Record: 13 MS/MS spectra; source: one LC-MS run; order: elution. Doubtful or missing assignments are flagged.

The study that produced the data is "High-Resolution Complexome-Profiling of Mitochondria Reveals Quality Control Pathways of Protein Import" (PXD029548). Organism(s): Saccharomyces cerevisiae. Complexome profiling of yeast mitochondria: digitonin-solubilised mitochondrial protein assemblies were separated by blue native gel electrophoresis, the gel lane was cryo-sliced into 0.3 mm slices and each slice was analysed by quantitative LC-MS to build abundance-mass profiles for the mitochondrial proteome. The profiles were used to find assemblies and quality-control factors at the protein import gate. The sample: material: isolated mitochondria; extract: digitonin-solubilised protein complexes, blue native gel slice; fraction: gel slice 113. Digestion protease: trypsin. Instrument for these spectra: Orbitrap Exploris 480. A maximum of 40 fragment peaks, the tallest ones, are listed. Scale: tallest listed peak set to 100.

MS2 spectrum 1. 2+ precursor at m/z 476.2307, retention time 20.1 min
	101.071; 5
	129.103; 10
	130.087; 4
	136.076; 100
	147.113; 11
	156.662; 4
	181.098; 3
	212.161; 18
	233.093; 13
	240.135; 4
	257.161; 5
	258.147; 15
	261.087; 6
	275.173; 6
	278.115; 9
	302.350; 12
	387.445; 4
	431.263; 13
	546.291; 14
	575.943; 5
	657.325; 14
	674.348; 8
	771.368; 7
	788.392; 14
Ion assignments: y(1) +K = 147.113 | y(2) +Q = 275.173 | y(4) +GV = 431.263 | y(5) +D = 546.291 | y(6) +Q = 674.348 | y(7) +N = 788.392 | b(2) +YN = 278.115 | y(1)-H2O = 129.103 | y(1)-NH3 = 130.087 | y(2)-H2O = 257.161 | y(2)-NH3 = 258.147 | y(6)-NH3 = 657.325 | y(7)-NH3 = 771.368 | b(2)-NH3 = 261.087 | imm Q = 101.071 | imm Y = 136.076
First choice: YNQDGVQK [99%]
Matched intensity: 79%
Cleavages seen: 6 of 7

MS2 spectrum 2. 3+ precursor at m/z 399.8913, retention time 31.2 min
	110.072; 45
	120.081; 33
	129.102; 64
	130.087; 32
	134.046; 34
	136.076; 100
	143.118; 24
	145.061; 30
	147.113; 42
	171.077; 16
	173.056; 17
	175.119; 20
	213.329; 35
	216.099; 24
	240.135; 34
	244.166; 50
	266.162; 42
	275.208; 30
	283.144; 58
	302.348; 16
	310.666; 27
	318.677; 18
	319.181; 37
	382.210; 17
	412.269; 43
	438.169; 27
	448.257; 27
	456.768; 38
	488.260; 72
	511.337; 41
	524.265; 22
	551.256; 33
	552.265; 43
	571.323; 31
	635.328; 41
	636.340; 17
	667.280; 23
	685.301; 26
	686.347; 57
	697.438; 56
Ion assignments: y(1) +K = 147.113 | y(2) +K = 275.208 | y(3) +H = 412.269 | y(4) +V = 511.337 | y(6) +SV = 697.438 | y(8) 2+ +TN = 456.768 | b(2) +DG = 173.056 | y(1)-H2O = 129.102 | y(1)-NH3 = 130.087 | y(8)-NH3 2+ = 448.257 | a(2) = 145.061 | imm H = 110.072
First choice: DGLTNSVVHKK [99%]
Matched intensity: 32%
Cleavages seen: 7 of 10

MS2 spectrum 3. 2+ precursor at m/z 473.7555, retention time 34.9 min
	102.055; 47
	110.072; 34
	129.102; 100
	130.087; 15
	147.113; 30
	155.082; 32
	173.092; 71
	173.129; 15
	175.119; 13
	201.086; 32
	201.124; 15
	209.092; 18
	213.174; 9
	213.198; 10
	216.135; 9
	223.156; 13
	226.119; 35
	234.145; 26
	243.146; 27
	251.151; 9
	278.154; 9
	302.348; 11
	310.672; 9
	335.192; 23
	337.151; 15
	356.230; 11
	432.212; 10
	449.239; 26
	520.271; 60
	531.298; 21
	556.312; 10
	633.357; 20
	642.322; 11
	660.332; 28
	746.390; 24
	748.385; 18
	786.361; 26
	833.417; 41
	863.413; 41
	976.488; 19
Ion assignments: y(1) +K = 147.113 | y(2) +M = 278.154 | y(5) +GPV = 531.298 | y(7) +SQ = 746.390 | y(8) +S = 833.417 | b(2) +IS = 201.124 | y(1)-H2O = 129.102 | y(1)-NH3 = 130.087 | a(2) = 173.129
First choice: ISSQGPVMK [98%]
Matched intensity: 27%
Cleavages seen: 5 of 8

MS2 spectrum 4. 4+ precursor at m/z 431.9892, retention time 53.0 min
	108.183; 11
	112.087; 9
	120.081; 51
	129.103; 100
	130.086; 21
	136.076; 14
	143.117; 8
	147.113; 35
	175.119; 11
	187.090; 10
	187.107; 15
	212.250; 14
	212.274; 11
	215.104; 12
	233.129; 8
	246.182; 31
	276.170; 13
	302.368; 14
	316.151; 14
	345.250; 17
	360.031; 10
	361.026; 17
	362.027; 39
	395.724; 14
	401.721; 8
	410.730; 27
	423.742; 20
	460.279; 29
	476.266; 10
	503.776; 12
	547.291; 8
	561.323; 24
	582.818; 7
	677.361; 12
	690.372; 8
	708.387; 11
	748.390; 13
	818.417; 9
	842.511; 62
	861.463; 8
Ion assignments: y(1) +K = 147.113 | y(2) +V = 246.182 | y(3) +V = 345.250 | y(4) +D = 460.279 | y(5) +T = 561.323 | b(2) +FK = 276.170 | b(8) 2+ = 503.776 | b(9) 2+ +S = 547.291 | b(10) 2+ +A = 582.818 | y(1)-H2O = 129.103 | y(1)-NH3 = 130.086 | int TDV = 316.151 | imm R-NH3 = 112.087 | imm F = 120.081 | imm Y = 136.076
First choice: FKNISRPYSATDVVK [99%]
Matched intensity: 50%
Cleavages seen: 8 of 14

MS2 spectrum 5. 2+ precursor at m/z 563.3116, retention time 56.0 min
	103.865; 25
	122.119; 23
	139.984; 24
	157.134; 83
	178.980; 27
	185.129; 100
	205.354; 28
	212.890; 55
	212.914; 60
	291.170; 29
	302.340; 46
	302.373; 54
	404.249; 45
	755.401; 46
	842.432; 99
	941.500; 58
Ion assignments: y(3) +GSK = 291.170 | y(4) +I = 404.249 | y(7) +STY = 755.401 | y(8) +S = 842.432 | y(9) +V = 941.500 | b(2) +LA = 185.129 | a(2) = 157.134
First choice: LAVSSTYIGSK [99%]
Matched intensity: 57%
Cleavages seen: 5 of 10

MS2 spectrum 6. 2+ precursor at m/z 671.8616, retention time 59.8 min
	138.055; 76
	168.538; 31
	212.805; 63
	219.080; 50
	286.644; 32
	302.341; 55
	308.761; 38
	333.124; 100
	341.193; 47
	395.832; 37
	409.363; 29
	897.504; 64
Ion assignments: y(3) +HGK = 341.193 | y(8) = 897.504 | b(2) +AM(+15.99) = 219.080 | b(3) +N = 333.124
First choice: AM(+15.99)NITTQLLHGK [90%]
Matched intensity: 42%
Cleavages seen: 4 of 11

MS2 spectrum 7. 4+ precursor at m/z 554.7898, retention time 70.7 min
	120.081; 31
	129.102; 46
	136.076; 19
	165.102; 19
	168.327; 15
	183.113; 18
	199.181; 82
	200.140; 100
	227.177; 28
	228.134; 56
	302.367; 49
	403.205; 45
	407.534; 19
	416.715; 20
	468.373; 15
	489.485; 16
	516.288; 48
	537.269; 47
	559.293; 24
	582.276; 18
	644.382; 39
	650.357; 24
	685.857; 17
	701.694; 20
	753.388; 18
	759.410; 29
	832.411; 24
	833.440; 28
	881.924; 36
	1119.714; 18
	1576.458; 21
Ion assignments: y(3) +NNR = 403.205 | y(4) +I = 516.288 | y(5) +K = 644.382 | y(6) +D = 759.410 | y(9) 2+ +LNM = 559.293 | y(15) 2+ = 881.924 | y(18) 3+ +LNI = 701.694 | b(2) +IL = 227.177 | a(2) = 199.181
First choice: ILNIEESKGDLNMDKINNR [90%]
Matched intensity: 35%
Cleavages seen: 8 of 18

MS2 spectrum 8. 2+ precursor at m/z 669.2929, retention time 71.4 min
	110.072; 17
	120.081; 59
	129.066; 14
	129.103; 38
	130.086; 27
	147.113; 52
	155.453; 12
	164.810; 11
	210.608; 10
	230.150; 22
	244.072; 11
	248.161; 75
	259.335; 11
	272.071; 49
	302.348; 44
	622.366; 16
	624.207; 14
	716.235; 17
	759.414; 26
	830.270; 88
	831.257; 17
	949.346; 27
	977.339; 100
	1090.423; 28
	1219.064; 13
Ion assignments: y(1) +K = 147.113 | y(2) +T = 248.161 | y(5) +NFI = 622.366 | y(6) +H = 759.414 | b(2) +(-17.03)-QC(+57.02) = 272.071 | b(5) +FC(+57.02)H = 716.235 | b(6) +N = 830.270 | b(7) +F = 977.339 | b(8) +I = 1090.423 | y(1)-H2O = 129.103 | y(1)-NH3 = 130.086 | y(2)-H2O = 230.150 | a(2) = 244.072 | a(7) = 949.346 | imm H = 110.072 | imm F = 120.081
First choice: (-17.03)-QC(+57.02)FC(+57.02)HNFITK [99%]
Matched intensity: 82%
Cleavages seen: 7 of 9

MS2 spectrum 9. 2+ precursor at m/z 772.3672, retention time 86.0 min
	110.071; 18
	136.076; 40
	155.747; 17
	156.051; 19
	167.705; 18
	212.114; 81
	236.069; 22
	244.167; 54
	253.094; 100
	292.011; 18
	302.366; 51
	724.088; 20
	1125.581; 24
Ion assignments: y(2) +PK = 244.167 | b(2) +DH = 253.094 | imm H = 110.071 | imm Y = 136.076
First choice: DHSTLIC(+57.02)FYYPK [60%]

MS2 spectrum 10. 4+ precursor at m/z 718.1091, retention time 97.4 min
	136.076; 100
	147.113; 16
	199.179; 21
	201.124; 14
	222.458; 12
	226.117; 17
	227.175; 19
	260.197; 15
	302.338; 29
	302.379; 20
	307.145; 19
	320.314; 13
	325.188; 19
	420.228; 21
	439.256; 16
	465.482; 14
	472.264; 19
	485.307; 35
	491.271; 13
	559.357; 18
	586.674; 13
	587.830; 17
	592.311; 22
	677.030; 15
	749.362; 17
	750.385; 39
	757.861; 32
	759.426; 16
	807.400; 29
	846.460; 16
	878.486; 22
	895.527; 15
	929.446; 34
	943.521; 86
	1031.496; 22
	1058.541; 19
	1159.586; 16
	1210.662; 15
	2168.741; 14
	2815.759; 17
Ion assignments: y(1) +K = 147.113 | y(2) +C(+57.02) = 307.145 | y(3) +L = 420.228 | y(4) +A = 491.271 | y(5) +T = 592.311 | y(7) +SA = 750.385 | y(10) +FYV = 1159.586 | b(14) 2+ = 757.861 | b(15) 2+ +V = 807.400 | b(17) 2+ +PF = 929.446 | b(3)-H2O = 325.188 | b(4)-NH3 = 439.256 | b(14)-NH3 2+ = 749.362 | int IS = 201.124 | imm Y = 136.076
First choice: KVDISTDM(+15.99)LGSHVDVPFYVSATALC(+57.02)K [90%]
Matched intensity: 44%
Cleavages seen: 10 of 25

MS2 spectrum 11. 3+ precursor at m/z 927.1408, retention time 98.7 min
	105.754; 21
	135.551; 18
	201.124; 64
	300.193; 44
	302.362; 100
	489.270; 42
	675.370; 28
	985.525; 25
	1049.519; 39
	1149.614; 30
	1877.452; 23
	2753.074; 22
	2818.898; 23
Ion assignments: y(4) = 489.270 | y(6) +SV = 675.370 | b(2) +SL = 201.124 | b(3) +V = 300.193
First choice: SLVLSNEASGLSSTGDIVNLM(+15.99)SVDVQK [60%]

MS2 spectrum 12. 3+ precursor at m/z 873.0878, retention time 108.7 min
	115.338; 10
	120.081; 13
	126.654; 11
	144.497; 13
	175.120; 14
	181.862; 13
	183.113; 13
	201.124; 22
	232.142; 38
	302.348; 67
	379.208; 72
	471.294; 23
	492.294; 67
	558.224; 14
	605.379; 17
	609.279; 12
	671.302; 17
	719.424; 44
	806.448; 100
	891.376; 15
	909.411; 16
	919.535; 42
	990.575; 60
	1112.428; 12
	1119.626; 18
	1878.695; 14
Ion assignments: y(1) +R = 175.120 | y(2) +G = 232.142 | y(3) +F = 379.208 | y(4) +I = 492.294 | y(5) +I = 605.379 | y(6) +N = 719.424 | y(7) +S = 806.448 | y(8) +L = 919.535 | y(9) +A = 990.575 | y(10) +E = 1119.626 | b(8) = 909.411 | b(5)-H2O = 558.224 | b(6)-H2O = 671.302 | b(8)-H2O = 891.376 | a(2) = 201.124 | imm F = 120.081
First choice: EVTDMLYGVGSGSDSEALSNIIFGR [90%]
Matched intensity: 75%
Cleavages seen: 11 of 24

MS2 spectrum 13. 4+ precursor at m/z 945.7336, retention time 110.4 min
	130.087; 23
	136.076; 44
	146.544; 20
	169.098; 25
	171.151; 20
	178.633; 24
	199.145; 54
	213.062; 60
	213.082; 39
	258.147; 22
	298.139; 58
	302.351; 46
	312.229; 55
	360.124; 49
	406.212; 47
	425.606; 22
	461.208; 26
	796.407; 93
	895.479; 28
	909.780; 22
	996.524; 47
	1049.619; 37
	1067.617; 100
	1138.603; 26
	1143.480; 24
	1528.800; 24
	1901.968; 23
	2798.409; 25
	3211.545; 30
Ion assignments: y(3) +MQK = 406.212 | y(6) +YNI = 796.407 | y(7) +V = 895.479 | y(8) +T = 996.524 | y(10) +AA = 1138.603 | b(2) +VV = 199.145 | b(3) +L = 312.229 | b(10) = 1067.617 | y(1)-NH3 = 130.087 | y(2)-NH3 = 258.147 | b(10)-H2O = 1049.619 | a(2) = 171.151 | int PA = 169.098 | int PAE = 298.139 | int PM(+15.99)D = 360.124 | int M(+15.99)DVV = 461.208 | imm Y = 136.076
First choice: VVLLFSAHSLPM(+15.99)DVVNTGDAYPAEVAATVYNIMQK [60%]